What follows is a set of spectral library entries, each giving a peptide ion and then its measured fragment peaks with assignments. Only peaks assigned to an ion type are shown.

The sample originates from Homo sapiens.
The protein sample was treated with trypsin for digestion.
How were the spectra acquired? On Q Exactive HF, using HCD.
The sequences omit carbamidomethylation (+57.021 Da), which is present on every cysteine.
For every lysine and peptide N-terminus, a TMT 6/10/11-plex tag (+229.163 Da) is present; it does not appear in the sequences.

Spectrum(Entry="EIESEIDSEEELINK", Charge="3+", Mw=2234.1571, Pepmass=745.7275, productMz=np.array([199.071, 201.123, 215.139, 217.082, 229.118, 230.170, 241.082, 243.134, 259.092, 359.212, 376.275, 472.296, 473.291, 490.318, 601.339, 603.402, 670.360, 688.371, 716.486, 789.420, 799.404, 817.414, 845.530, 930.498, 1045.525, 1114.547, 1132.556]), height=np.array([14, 10, 7, 18, 25, 62, 25, 8, 28, 15, 40, 12, 15, 86, 32, 48, 11, 19, 15, 12, 13, 100, 7, 26, 38, 16, 9]), annotation=["int(ES-H2O)", "int(ID-CO)", "int(IE-CO)", "int(ES)", "int(ID)", "cleaved tag", "int(EE-H2O)", "int(IE)", "int(EE)", "b1", "y1", "b2", "y2-NH3", "y2", "b3", "y3", "b4-H2O", "b4", "y4", "a5", "b5-H2O", "b5", "y5", "b6", "b7", "b8-H2O", "b8"])
Probability correct: 99%